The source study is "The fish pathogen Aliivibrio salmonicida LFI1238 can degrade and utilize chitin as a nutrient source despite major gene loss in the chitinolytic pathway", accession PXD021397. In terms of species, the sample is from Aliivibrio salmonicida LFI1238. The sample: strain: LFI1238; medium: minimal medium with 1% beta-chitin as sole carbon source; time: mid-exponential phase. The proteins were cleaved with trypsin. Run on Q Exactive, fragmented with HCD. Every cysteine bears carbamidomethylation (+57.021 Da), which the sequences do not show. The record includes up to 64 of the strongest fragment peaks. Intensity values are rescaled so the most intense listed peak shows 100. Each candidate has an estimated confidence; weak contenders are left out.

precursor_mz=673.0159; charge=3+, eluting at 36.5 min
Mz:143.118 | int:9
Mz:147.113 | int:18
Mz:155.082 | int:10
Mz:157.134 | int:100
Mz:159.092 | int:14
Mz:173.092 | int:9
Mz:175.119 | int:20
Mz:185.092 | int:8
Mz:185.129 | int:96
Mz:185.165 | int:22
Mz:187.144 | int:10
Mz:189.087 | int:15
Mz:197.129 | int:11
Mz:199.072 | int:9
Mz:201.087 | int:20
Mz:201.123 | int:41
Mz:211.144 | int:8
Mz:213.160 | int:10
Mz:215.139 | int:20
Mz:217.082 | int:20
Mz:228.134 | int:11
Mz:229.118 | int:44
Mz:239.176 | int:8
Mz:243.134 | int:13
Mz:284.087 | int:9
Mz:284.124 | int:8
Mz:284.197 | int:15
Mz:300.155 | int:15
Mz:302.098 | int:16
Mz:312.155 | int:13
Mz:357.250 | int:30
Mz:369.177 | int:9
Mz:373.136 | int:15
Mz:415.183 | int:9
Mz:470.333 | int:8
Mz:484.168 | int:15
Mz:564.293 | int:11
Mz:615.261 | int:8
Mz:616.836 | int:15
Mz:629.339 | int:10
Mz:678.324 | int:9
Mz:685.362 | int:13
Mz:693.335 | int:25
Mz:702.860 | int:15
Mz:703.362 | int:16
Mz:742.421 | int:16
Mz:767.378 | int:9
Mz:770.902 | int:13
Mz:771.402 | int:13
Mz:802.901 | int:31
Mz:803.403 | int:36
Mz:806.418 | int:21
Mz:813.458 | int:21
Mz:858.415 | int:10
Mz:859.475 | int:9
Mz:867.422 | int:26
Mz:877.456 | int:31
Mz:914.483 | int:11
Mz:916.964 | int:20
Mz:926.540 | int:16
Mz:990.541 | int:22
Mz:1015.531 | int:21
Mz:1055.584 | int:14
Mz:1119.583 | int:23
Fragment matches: 147.113 y(1) | 564.293 y(4) | 693.335 y(5) | 806.418 y(6) | 877.456 y(7) | 990.541 y(8) | 1119.583 y(9) | 616.836 y(10)++ | 702.860 y(12)++ | 767.378 y(13)++ | 802.901 y(14)++ | 867.422 y(15)++ | 916.964 y(16)++ | 185.129 b(2) | 284.197 b(3) | 629.339 y(5)-CH4SO | 742.421 y(6)-CH4SO | 813.458 y(7)-CH4SO | 926.540 y(8)-CH4SO | 1055.584 y(9)-CH4SO | 770.902 y(14)-CH4SO++ | 858.415 y(15)-H2O++ | 157.134 a(2) | 173.092 int(EA-CO) | 185.165 int(LV-CO) | 201.087 int(EA) | 201.123 int(VE-CO) | 213.160 int(LV) | 215.139 int(IE-CO) | 229.118 int(VE) | 243.134 int(IE) | 284.087 int(EGD-H2O) | 300.155 int(VEA) | 302.098 int(EGD) | 373.136 int(AEGD) | 415.183 int(EGDI) | 703.362 y(12)++ M+1 | 771.402 y(14)-CH4SO++ M+1 | 803.403 y(14)++ M+1
First choice: ALVEAEGDIELAIENM[Oxidation]RK [99%]
Mods: oxidation on M16; Chemical formula: C85H145N23O31S; Monoisotopic mass: 2016.0198 Da; Error: +3.0 ppm; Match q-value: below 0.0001; Protein: Elongation factor Ts (tsf, B6EK56)